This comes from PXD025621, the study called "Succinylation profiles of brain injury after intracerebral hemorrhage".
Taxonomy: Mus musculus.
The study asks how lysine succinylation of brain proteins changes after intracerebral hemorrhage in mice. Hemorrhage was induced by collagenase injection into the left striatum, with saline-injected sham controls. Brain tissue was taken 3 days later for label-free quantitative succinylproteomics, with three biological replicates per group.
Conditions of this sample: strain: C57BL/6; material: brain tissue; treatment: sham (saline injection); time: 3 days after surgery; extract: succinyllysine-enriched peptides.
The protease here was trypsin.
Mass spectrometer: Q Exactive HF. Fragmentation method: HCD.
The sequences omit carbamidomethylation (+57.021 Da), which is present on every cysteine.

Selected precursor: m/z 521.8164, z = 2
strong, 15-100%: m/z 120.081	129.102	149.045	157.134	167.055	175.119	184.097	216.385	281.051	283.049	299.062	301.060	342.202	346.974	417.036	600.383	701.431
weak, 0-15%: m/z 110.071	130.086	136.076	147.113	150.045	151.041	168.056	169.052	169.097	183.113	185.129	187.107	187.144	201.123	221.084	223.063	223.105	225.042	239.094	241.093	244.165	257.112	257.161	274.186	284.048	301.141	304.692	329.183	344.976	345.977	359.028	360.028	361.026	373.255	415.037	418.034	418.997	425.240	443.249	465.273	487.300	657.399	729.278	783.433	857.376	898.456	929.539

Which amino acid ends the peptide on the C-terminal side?
R, that is, arginine.

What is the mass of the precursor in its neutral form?
1041.618 Da, from (m/z − 1.00728) × 2.

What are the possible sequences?
LK(succ)TINVVR
Conf.: almost certain

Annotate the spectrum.
175.119 → y1
257.161 → y2-17
274.186 → y2
342.202 → b2
373.255 → y3
425.240 → b3-18
443.249 → b3
465.273 → y7^2
487.300 → y4
600.383 → y5
701.431 → y6
929.539 → y7

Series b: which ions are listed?
b2 and b3.

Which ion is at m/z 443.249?
For m/z 443.249, the assignment is b3: the first 3 residues (LKT), charge 1+.

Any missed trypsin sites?
No, none.

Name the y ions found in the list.
y1, y2, y3, y4, y5, y6 and y7.